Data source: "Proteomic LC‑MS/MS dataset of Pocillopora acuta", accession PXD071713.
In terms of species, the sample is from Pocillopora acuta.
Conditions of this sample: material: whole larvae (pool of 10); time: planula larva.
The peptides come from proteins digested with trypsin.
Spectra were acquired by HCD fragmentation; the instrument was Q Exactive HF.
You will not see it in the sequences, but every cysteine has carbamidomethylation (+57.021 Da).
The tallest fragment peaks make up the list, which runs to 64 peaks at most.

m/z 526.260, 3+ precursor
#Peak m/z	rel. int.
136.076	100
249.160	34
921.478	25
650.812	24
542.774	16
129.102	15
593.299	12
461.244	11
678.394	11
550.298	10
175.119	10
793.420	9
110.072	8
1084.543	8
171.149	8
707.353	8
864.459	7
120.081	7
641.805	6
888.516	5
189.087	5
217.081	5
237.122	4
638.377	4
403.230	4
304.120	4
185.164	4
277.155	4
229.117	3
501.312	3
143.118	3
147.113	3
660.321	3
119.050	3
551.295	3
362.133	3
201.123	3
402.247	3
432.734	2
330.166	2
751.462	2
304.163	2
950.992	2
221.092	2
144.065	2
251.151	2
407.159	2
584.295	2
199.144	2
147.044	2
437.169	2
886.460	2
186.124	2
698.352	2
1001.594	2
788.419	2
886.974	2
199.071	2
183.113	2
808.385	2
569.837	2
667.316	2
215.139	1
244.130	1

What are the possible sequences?
YLDTYGADKFVER
How sure: firm
Could also be: none found

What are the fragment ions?
120.081 = immonium F, 136.076 = immonium Y, 175.119 = y1, 189.087 = internal DT-CO, 199.071 = internal DT-H2O, 201.123 = internal LD-CO, 217.081 = internal DT, 221.092 = internal YG, 229.117 = internal LD, 244.130 = internal DK, 249.160 = a2, 277.155 = b2, 304.163 = y2, 330.166 = internal LDT, 403.230 = y3, 407.159 = internal YGAD, 432.734 = y7^2, 437.169 = internal DTYG, 461.244 = y8^2, 542.774 = y9^2, 550.298 = y4, 584.295 = y10-H2O^2, 593.299 = y10^2, 641.805 = y11-H2O^2, 650.812 = y11^2, 678.394 = y5, 698.352 = y12-H2O^2, 707.353 = y12^2, 793.420 = y6, 864.459 = y7, 921.478 = y8, 1084.543 = y9

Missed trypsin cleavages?
Yes; the enzyme missed 1, after K9.